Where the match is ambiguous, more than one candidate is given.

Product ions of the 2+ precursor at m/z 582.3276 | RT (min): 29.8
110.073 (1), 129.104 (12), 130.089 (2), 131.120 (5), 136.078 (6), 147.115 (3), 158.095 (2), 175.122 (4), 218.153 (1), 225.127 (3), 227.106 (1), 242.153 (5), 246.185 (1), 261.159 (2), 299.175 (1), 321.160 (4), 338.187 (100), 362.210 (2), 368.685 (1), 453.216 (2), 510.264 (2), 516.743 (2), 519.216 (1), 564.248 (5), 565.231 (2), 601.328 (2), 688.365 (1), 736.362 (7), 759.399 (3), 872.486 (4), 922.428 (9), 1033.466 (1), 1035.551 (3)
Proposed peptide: KYIASPEEVK
P(correct): 90%
Chemical formula: C53H86N12O17
Intensity explained: 18%
Backbone bonds with an ion: 7 of 9
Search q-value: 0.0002
Protein's organism: Brochothrix thermosphacta
Observed mass: 1162.641 Da
Residues the ladder does not order: P6-E8
Labelled peaks: [(129.104, "y1-H2O"), (130.089, "y1-NH3"), (136.078, "Imm-Y"), (147.115, "y1"), (246.185, "y2"), (601.328, "y5"), (688.365, "y6"), (759.399, "y7"), (872.486, "y8"), (1035.551, "y9")]

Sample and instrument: Sample conditions: material: bacterial cells; medium: meat simulation medium; time: exponential growth phase. The proteins were cleaved with trypsin. Instrument and fragmentation method: Q Exactive HF-X, HCD.